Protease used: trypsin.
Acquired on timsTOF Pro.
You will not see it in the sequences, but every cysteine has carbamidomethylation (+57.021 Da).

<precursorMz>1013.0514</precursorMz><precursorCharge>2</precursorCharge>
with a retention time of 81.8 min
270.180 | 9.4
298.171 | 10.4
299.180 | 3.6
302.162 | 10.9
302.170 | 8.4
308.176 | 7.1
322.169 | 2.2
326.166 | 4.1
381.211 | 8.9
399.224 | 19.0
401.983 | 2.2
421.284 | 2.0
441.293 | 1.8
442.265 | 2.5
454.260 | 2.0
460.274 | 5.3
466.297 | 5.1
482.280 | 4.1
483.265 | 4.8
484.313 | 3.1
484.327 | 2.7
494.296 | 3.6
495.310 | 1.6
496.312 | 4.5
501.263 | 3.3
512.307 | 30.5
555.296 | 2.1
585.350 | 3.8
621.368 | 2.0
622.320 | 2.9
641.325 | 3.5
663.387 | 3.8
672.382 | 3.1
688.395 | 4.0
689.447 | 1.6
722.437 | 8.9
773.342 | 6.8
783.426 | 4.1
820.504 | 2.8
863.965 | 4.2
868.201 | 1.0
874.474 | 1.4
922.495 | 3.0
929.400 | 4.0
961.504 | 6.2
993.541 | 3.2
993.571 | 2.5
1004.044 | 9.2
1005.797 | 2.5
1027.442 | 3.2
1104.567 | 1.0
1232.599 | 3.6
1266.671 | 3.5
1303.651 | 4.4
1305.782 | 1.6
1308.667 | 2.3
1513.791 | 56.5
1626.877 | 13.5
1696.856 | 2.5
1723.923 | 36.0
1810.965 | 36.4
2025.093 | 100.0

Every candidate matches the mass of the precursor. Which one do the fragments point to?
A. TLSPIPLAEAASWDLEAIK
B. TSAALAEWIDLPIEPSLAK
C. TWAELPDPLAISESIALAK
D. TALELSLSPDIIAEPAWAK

Candidate A, TLSPIPLAEAASWDLEAIK. A count of matched b and y ions gives 15 for A, 0 for B, 0 for C and 0 for D.

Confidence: confident, 99%
Assigned peaks: b3 = 302.170, b4-H2O = 381.211, b4 = 399.224, int PIPL = 421.284, y4-H2O = 442.265, y4 = 460.274, a5 = 484.313, b5-H2O = 494.296, b5 = 512.307, y6 = 688.395, b7 = 722.437, y7 = 874.474, y8 = 961.504, b10 = 993.571, p-H2O^2 = 1004.044, y11 = 1232.599, y12 = 1303.651, y14 = 1513.791, y15 = 1626.877, y16 = 1723.923, y17 = 1810.965, p = 2025.093